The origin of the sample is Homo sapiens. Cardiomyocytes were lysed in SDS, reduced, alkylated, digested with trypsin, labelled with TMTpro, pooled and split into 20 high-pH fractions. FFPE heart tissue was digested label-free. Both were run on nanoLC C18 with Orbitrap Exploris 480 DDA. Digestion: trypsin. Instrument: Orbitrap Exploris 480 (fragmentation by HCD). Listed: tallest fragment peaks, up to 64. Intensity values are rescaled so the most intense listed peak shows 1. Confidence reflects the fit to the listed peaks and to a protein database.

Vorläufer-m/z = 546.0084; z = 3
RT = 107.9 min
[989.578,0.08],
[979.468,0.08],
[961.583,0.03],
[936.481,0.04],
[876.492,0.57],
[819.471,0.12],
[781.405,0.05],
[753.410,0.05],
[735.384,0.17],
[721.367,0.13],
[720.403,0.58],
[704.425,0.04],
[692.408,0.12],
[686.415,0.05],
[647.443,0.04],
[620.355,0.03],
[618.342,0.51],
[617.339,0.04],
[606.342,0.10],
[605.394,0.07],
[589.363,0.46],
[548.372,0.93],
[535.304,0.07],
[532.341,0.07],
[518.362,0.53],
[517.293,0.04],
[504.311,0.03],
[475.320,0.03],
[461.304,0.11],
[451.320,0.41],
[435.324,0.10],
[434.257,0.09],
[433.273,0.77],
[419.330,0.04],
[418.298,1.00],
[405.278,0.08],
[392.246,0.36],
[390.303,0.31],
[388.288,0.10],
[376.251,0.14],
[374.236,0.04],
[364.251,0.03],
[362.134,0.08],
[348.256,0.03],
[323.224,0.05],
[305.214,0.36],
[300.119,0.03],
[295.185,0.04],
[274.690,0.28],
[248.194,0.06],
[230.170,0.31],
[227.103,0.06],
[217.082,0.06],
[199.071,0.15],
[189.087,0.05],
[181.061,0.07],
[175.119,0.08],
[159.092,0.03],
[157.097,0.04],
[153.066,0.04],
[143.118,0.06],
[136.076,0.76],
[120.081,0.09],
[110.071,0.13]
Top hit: [TMTpro]-INGMVGLVPK[TMTpro] (99%)
Mods: a TMTpro tag on the N-terminus and a TMTpro tag on K10; Chemical formula: C62[13C]14H132N14[15N]4O18S; Mass error: -0.3 ppm; Share of listed intensity explained: 47%; Backbone bonds with an ion: 9 of 9; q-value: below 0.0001; Protein match: SH2/SH3 adapter protein NCK1 (NCK1, P16333); Location: 235-244; Taxon: Homo sapiens; Stretches of unproven order: none
Annotation: 157.097 [internal VG] | 274.690 [y2++] | 305.214 [whole tag] | 390.303 [a1] | 418.298 [b1] | 451.320 [y1] | 532.341 [b2] | 548.372 [y2] | 589.363 [b3] | 647.443 [y3] | 692.408 [a4] | 720.403 [b4] | 819.471 [b5] | 876.492 [b6] | 961.583 [a7] | 989.578 [b7]